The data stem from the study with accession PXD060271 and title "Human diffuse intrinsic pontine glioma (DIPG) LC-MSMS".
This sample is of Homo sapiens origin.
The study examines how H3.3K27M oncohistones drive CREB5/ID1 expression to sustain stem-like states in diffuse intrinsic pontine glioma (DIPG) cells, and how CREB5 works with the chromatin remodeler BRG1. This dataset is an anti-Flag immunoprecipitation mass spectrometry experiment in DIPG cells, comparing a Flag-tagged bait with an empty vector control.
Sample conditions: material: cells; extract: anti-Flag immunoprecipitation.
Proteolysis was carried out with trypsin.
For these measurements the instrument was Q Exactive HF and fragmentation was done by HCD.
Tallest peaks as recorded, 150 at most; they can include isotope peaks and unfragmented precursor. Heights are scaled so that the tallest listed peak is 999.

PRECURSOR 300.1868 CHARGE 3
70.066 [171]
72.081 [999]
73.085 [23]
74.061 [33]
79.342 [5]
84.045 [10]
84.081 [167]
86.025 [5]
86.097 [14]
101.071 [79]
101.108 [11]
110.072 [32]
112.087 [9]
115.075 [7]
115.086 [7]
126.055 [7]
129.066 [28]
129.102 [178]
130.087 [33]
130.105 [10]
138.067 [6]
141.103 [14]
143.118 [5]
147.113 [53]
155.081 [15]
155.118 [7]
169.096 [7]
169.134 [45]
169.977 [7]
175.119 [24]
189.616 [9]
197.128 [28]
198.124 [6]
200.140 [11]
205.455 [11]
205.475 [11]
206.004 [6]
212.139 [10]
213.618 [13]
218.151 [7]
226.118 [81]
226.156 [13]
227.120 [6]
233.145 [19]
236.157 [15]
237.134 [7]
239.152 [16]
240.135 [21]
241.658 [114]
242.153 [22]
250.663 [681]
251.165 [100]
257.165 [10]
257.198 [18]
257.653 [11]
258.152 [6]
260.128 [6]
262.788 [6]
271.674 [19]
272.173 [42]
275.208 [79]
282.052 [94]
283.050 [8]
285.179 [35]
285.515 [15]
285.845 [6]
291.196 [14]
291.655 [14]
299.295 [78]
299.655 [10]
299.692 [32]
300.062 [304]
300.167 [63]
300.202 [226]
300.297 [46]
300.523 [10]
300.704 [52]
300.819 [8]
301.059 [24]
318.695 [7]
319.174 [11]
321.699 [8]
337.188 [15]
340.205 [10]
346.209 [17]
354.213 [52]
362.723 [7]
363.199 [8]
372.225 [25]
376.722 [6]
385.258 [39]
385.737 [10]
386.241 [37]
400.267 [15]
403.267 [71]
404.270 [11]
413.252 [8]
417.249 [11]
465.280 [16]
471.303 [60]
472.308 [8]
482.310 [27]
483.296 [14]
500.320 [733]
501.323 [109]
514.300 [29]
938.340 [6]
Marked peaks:
70.066 imm. P
74.061 y1^2
84.081 imm. K-17
101.071 a1
101.108 imm. K
129.066 b1
129.102 y1-18
130.087 y1-17
130.105 y1-18 isotope
147.113 y1
200.140 y2-18
218.151 y2
233.145 b4-17^2
239.152 b2-18
240.135 b2-17
241.658 b4^2
257.165 b2
257.653 y6^2
321.699 y7^2
346.209 y4
376.722 b8^2
385.258 b3
417.249 y5
465.280 b4-17
482.310 b4
514.300 y6
Shortlist:
1. (cam)-AKKPAGAAK, 0.50
2. AK(cam)KPAGAAK, 0.10
Measured neutral mass: 897.539 Da